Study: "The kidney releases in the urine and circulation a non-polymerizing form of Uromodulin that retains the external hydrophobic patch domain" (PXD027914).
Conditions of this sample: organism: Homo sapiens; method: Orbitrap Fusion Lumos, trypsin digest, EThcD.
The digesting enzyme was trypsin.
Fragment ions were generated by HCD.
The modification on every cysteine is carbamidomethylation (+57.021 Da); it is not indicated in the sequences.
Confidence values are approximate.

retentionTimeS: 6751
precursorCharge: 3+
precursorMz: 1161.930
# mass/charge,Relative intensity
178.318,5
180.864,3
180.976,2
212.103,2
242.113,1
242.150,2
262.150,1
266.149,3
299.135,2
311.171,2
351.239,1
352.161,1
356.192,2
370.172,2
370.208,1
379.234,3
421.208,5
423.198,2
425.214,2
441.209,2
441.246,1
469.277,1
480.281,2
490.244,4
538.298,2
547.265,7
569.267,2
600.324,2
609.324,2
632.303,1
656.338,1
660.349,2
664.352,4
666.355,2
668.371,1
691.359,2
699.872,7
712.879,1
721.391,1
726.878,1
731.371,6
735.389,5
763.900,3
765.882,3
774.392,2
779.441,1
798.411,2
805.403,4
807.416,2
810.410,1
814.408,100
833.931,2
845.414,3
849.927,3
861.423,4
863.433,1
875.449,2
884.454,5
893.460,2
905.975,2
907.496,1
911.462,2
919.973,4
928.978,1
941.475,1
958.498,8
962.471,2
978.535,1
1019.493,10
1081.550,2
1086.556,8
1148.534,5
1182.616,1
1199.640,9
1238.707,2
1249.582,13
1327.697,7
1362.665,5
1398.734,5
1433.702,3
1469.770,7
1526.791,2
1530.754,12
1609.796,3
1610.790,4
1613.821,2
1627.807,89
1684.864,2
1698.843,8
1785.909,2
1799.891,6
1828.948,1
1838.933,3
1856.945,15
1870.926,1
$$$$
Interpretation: KEYPNVNIQIQAAGSATAPPALTEGTSNLGPMSR
Probability: 90%
Modifications: none | Chemical formula: C149H243N43O51S | Calculated monoisotopic mass: 3482.7464 Da | Explained intensity: 91% | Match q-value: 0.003
Peak assignments: y2 +SR 262.150, y4 +PM 490.244, y5 +G 547.265, y6 +L 660.349, y7 +N 774.392, y8 +S 861.423, y9 +T 962.471, y10 +G 1019.493, y11 +E 1148.534, y12 +T 1249.582, y13 +L 1362.665, y14 +A 1433.702, y15 +P 1530.754, y15^2 765.882, y16 +P 1627.807, y16^2 814.408, y17 +A 1698.843, y17^2 849.927, y18 +T 1799.891, y19 +A 1870.926, b3 +KEY 421.208, b5 +PN 632.303, b6 +V 731.371, b7 +N 845.414, b8 +I 958.498, b9 +Q 1086.556, b10 +I 1199.640, b10^2 600.324, b11 +Q 1327.697, b11^2 664.352, b12 +A 1398.734, b12^2 699.872, b13 +A 1469.770, b13^2 735.389, b14 +G 1526.791, b14^2 763.900, b15 +S 1613.821, b15^2 807.416, b16 +A 1684.864, b17 +T 1785.909, b17^2 893.460, b18 +A 1856.945, b18^2 928.978, y16-18 1609.796, y16-17 1610.790, y16-18^2 805.403, b8-17 941.475, b10-17 1182.616, b12-17^2 691.359, b13-17^2 726.878, b15-18^2 798.411, b16-18^2 833.931, b17-18^2 884.454, b18-18 1838.933, b18-18^2 919.973, a18 1828.948, internal PN 212.103, internal IQ 242.150, internal APP 266.149, internal PNV 311.171, internal NIQ 356.192, internal QIQ 370.208, internal PPAL 379.234, internal PNVN 425.214, internal NVNI 441.246, internal NIQI 469.277, internal PPALT 480.281, internal PNVNI 538.298, internal PPALTE 609.324, internal PNVNIQ 666.355